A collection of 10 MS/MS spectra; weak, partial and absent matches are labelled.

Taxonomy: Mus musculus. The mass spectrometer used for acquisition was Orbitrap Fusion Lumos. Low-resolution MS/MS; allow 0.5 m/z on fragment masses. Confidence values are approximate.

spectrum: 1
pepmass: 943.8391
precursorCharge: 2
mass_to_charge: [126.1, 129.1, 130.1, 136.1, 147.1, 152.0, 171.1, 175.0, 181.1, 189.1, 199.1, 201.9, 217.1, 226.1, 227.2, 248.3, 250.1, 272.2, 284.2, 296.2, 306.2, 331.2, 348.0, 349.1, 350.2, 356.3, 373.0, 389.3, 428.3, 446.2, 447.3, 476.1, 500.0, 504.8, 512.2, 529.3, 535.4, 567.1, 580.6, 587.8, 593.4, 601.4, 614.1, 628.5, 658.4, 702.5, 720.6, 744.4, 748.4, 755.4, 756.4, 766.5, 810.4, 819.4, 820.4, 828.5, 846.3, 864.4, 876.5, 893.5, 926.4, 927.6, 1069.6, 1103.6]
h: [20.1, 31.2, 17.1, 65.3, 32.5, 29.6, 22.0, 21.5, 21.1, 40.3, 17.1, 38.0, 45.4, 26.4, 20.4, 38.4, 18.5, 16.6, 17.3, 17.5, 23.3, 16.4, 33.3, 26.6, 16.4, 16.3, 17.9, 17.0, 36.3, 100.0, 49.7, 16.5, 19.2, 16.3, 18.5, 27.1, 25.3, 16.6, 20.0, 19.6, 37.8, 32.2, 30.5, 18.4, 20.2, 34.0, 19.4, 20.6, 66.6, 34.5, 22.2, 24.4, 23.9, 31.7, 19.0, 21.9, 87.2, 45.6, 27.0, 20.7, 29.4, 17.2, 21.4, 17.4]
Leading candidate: SENS[+79.9663]STQSS[+79.9663]PEM[+15.9949]PTTK
Chance of being right: 25%
Other contenders: SENSS[+79.9663]TQSS[+79.9663]PEM[+15.9949]PTTK - 20%; SENS[+79.9663]STQS[+79.9663]SPEM[+15.9949]PTTK - 15%; SENSS[+79.9663]TQS[+79.9663]SPEM[+15.9949]PTTK - 10%
Annotation (best match): 129.1 = y1-H2O+, 147.1 = y1+, 189.1 = a2+, 199.1 = b2-H2O+, 217.1 = b2+, 248.3 = y2+, 331.2 = y3-H2O+ or b3+, 349.1 = y3+, 428.3 = y4-H2O+, 446.2 = y4+, 567.1 = b5-H2O+, 593.4 = y5+, 601.4 = y10++, 819.4 = y7+, 820.4 = y7+ M+1, 1103.6 = y10-H3PO4+

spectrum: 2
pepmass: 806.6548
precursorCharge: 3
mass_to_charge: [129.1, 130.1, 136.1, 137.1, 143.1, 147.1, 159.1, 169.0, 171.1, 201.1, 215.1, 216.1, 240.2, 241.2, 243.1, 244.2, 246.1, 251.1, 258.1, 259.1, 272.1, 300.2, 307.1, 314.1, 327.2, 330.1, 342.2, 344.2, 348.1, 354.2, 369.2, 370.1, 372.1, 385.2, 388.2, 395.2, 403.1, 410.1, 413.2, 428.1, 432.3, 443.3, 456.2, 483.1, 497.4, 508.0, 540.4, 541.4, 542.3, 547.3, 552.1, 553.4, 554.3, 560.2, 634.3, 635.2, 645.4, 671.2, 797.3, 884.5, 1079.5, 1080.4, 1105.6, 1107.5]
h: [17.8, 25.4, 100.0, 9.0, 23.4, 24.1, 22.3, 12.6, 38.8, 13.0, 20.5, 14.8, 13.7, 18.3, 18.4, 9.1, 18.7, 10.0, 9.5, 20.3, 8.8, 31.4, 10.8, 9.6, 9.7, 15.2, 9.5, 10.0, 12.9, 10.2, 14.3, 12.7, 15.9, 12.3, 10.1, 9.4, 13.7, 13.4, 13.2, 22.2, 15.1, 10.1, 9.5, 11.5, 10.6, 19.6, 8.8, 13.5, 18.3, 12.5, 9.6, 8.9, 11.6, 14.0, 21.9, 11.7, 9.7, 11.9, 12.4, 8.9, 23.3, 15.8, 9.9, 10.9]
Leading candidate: VAELEEEQSQGS[+79.9663]S[+79.9663]SYSDWVK
Chance of being right: 35%
Other contenders: VAELEEEQS[+79.9663]QGSS[+79.9663]SYSDWVK - 25%; VAELEEEQS[+79.9663]QGS[+79.9663]SSYSDWVK - 20%; VAELEEEQSQGS[+79.9663]SS[+79.9663]YSDWVK - 5%
Annotation (best match): 129.1 = y1-H2O+, 130.1 = y1-NH3+, 136.1 = Imm-Y, 143.1 = a2+, 147.1 = y1+, 159.1 = Imm-W, 171.1 = b2+, 246.1 = y2+, 272.1 = a3+, 300.2 = b3+, 385.2 = a4+, 395.2 = b4-H2O+, 413.2 = b4+, 432.3 = y3+, 542.3 = b5+, 547.3 = y4+, 634.3 = y5+, 671.2 = b6+, 797.3 = y6+

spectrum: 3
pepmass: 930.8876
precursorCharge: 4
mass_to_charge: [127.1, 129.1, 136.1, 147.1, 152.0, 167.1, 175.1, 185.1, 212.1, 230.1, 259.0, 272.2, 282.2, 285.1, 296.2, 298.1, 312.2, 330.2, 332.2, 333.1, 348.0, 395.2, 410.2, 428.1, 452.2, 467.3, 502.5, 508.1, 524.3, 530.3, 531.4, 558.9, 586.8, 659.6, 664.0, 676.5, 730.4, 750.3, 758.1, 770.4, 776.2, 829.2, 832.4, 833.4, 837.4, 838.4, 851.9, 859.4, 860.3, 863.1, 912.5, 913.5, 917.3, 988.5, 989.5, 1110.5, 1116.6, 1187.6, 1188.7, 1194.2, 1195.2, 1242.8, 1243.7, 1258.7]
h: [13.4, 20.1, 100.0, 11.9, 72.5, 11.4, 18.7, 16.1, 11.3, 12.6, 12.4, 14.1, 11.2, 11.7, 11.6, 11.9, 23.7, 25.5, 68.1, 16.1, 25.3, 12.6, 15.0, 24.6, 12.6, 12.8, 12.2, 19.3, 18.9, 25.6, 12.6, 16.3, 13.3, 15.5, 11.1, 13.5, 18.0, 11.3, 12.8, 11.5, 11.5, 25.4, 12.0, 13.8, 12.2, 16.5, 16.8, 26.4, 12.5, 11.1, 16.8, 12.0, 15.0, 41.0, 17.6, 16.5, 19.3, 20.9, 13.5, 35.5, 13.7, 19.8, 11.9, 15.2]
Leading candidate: no reliable match

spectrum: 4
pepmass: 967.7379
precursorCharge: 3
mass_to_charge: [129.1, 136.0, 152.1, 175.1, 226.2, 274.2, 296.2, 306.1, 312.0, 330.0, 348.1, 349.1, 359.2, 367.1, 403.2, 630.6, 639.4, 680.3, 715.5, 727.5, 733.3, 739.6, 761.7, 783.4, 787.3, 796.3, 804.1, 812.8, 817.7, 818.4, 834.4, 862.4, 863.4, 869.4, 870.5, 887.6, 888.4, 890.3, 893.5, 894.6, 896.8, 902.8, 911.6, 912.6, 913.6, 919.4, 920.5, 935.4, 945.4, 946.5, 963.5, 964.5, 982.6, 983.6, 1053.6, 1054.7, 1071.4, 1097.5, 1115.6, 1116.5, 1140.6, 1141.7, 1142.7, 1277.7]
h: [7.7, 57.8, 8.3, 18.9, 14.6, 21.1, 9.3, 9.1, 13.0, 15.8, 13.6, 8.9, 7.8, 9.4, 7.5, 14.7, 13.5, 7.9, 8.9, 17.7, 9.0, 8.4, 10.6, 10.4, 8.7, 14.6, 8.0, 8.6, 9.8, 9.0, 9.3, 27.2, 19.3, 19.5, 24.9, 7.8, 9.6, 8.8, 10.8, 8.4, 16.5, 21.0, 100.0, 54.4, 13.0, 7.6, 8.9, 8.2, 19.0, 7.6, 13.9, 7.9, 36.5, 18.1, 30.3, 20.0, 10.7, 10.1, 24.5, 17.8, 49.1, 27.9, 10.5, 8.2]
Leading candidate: SRDESASETS[+79.9663]T[+79.9663]PSEHSAAPSPQVEVR
Chance of being right: 55%
Other contenders: SRDESASETST[+79.9663]PS[+79.9663]EHSAAPSPQVEVR - 15%; SRDESASETS[+79.9663]TPS[+79.9663]EHSAAPSPQVEVR - 15%; SRDESASET[+79.9663]ST[+79.9663]PSEHSAAPSPQVEVR - 5%
Annotation (best match): 175.1 = y1+, 226.2 = b2-H2O+, 274.2 = y2+, 359.2 = b3+, 367.1 = b7++, 403.2 = y3+, 639.4 = y12++, 727.5 = y6+, 733.3 = b7+, 796.3 = y15++, 804.1 = b14-H2O++, 812.8 = b14++, 834.4 = a8+, 862.4 = b8+, 863.4 = b8+ M+1, 893.5 = y8-H2O+, 911.6 = y8+, 912.6 = y8+ M+1, 945.4 = b9-H2O+, 963.5 = b9+, 982.6 = y9+, 983.6 = y9+ M+1, 1053.6 = y10+, 1054.7 = y10+ M+1, 1140.6 = y11+, 1141.7 = y11+ M+1, 1277.7 = y12+

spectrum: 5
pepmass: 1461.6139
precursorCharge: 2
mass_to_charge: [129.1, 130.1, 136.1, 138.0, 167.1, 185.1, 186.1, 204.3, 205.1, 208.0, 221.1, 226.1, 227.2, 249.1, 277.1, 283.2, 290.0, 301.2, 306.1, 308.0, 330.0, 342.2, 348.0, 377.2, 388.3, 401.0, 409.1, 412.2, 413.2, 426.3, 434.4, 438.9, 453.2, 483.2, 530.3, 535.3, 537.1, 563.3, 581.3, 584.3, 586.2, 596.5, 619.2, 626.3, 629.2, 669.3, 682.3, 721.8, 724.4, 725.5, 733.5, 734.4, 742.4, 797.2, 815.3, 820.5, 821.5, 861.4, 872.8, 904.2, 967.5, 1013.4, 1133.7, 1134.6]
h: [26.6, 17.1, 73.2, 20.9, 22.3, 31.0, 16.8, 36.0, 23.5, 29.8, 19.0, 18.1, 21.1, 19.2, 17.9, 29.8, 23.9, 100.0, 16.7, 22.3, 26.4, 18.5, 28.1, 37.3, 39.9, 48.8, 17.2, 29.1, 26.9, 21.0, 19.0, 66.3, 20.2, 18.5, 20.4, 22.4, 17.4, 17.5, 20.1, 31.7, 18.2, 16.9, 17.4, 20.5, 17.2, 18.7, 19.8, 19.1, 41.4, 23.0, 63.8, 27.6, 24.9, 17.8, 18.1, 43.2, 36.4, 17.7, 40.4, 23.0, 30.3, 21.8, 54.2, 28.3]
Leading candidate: no reliable match

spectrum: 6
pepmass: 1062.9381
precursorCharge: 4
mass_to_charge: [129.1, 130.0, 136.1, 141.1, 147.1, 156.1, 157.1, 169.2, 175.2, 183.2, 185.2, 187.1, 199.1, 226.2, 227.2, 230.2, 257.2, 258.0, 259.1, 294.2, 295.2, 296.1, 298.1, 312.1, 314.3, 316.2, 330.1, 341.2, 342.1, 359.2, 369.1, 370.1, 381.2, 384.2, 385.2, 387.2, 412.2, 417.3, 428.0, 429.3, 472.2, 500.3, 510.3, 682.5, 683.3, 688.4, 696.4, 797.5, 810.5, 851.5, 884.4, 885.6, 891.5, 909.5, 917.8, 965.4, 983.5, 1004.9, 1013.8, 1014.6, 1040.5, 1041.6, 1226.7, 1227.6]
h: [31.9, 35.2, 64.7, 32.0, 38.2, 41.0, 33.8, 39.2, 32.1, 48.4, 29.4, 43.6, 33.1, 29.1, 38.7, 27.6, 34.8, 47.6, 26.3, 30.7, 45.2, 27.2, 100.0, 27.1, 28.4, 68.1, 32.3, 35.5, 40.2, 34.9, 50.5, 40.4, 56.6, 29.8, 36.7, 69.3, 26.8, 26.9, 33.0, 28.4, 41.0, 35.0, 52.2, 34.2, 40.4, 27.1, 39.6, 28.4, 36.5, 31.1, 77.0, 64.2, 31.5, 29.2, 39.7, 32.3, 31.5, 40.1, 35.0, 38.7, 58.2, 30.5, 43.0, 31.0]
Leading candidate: no reliable match

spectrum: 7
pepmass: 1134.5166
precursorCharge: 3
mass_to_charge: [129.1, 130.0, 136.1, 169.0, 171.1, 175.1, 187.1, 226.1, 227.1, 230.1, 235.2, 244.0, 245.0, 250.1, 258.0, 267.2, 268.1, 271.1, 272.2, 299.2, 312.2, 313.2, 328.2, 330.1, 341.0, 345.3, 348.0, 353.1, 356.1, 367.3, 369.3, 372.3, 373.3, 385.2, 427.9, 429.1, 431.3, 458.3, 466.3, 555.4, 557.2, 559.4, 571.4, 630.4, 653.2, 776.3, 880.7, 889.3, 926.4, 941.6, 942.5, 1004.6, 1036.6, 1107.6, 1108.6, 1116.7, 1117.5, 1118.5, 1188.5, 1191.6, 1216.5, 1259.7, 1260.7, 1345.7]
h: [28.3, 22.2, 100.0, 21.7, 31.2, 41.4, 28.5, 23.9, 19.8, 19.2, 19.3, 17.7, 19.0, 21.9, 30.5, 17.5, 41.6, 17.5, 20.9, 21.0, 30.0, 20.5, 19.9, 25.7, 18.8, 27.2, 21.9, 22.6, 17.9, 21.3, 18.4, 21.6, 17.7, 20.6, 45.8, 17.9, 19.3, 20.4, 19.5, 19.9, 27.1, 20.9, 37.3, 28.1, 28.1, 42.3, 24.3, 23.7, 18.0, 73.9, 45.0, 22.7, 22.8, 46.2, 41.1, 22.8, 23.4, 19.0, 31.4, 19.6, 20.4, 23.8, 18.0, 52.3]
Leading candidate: unknown

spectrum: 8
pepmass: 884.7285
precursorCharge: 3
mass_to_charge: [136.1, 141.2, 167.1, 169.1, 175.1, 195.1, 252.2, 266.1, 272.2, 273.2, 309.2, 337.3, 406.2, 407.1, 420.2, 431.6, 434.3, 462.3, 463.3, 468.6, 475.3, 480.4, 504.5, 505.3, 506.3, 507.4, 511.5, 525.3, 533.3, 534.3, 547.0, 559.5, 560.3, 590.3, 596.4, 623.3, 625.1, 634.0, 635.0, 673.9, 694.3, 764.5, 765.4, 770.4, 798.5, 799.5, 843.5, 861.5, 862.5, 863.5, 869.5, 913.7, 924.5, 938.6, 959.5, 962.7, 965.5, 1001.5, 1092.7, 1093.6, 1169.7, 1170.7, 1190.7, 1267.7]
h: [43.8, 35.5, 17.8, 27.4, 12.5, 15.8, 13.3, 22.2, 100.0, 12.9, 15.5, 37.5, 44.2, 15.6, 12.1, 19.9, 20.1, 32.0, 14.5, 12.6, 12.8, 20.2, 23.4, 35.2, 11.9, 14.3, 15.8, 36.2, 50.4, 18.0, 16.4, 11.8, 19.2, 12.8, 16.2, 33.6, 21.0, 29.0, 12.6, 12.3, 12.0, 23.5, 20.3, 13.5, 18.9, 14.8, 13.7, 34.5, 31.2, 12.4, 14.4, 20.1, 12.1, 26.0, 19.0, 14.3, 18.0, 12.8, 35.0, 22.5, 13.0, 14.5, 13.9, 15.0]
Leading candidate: APPGPLPPAAS[+79.9663]PGPPAAS[+79.9663]PPAAPSS[+79.9663]PR
Chance of being right: 85%
Other contenders: APPGPLPPAAS[+79.9663]PGPPAAS[+79.9663]PPAAPS[+79.9663]SPR - 15%
Error: +1.9 ppm; Explained intensity: 49%
Annotation (best match): 141.2 = a2+, 169.1 = b2+, 175.1 = y1+, 266.1 = b3+, 272.2 = y2+, 420.2 = b5+, 480.4 = y9++, 505.3 = a6+, 525.3 = y5-H3PO4+, 533.3 = b6+, 534.3 = b6+ M+1, 547.0 = b13-H3PO4++, 596.4 = y6-H3PO4+, 623.3 = y5+, 694.3 = y6+, 764.5 = y8-H3PO4+, 798.5 = b9+, 843.5 = y17-H3PO4++, 861.5 = y9-H3PO4+, 869.5 = b10+, 938.6 = b11-H3PO4+, 959.5 = y9+, 1092.7 = b13-H3PO4+, 1093.6 = b13-H3PO4+ M+1, 1170.7 = y12-H3PO4+, 1190.7 = b13+ or b26-H3PO4++

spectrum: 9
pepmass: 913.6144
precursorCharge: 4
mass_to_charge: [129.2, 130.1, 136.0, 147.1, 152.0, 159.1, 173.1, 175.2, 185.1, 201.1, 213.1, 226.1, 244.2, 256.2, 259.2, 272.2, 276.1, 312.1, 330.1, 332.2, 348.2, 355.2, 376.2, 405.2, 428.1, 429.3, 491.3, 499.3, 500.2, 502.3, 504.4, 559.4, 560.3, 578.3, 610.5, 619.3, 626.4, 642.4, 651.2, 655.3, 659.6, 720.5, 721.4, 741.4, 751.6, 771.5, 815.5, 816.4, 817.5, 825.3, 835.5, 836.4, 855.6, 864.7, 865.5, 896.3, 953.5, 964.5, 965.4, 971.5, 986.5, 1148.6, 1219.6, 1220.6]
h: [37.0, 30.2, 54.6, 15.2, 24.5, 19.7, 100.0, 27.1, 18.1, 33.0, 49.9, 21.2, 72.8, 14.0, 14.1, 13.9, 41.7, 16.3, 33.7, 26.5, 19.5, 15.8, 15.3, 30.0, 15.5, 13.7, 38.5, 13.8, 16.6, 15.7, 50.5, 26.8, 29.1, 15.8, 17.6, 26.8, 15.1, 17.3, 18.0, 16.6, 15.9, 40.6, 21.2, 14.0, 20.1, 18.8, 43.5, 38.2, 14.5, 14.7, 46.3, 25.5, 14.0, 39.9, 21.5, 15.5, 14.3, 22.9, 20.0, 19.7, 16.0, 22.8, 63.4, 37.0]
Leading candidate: no peptide assigned

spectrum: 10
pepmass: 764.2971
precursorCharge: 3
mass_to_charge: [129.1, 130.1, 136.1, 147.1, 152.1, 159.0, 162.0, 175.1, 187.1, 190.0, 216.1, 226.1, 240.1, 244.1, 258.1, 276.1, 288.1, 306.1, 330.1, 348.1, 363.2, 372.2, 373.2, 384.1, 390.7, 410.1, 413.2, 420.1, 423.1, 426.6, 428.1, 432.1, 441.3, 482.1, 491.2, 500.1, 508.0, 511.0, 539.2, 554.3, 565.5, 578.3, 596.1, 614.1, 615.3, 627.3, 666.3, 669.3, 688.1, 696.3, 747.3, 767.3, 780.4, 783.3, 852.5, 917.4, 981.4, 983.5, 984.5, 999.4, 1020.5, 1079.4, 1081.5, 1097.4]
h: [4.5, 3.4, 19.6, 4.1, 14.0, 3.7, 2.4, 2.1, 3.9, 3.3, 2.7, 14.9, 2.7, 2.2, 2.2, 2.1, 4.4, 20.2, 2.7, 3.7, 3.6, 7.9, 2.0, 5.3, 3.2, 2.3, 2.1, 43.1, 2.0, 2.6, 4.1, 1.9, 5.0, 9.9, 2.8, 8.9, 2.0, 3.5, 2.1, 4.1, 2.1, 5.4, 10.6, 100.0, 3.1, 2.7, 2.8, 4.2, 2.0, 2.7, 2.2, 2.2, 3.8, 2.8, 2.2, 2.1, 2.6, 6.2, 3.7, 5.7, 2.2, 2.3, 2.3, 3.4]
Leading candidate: SESHGES[+79.9663]SSELGEQDLS[+79.9663]PQK
Chance of being right: 40%
Other contenders: SESHGESS[+79.9663]SELGEQDLS[+79.9663]PQK - 25%; SESHGESSS[+79.9663]ELGEQDLS[+79.9663]PQK - 10%; S[+79.9663]ESHGESSSELGEQDLS[+79.9663]PQK - 10%
Annotation (best match): 147.1 = y1+, 276.1 = a3+, 372.2 = y3+, 373.2 = y3+ M+1, 423.1 = b4-H2O+, 500.1 = b10-H3PO4++, 539.2 = y4+, 554.3 = y5-H3PO4+, 627.3 = b6+, 669.3 = y6-H3PO4+, 696.3 = b7-H3PO4+, 767.3 = y6+, 783.3 = b8-H3PO4+, 983.5 = y9-H3PO4+, 984.5 = y9-H3PO4+ M+1, 999.4 = b10-H3PO4+, 1081.5 = y9+, 1097.4 = b10+